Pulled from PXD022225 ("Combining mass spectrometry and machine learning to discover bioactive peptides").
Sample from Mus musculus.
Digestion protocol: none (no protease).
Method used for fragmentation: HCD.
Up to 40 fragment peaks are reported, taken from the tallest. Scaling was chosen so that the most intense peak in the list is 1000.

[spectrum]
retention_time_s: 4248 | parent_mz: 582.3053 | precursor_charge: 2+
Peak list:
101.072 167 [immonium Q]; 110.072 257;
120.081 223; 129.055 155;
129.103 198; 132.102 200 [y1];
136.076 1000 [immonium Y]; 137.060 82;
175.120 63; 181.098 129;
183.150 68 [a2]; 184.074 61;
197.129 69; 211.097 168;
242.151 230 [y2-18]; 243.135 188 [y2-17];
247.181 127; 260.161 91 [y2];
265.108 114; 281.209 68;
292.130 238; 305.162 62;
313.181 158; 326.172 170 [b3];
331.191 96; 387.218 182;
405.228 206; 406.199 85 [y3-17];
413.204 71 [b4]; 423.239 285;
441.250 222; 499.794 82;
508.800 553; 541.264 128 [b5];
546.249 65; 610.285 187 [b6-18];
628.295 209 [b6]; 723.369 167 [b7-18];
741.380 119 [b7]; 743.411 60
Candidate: PLDSQSIYQL
Est. probability: 99%
Not ruled out: none found
Modified residues: none
Theoretical neutral mass: 1162.5870 Da
Matched intensity: 44%
Bond coverage: 7 of 9
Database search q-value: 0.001
Protein: Secretogranin-2 (Scg2, Q03517)
Organism: Mus musculus
Precursor neutral mass: 1162.596 Da
Residues whose order the peaks leave open: P1-D3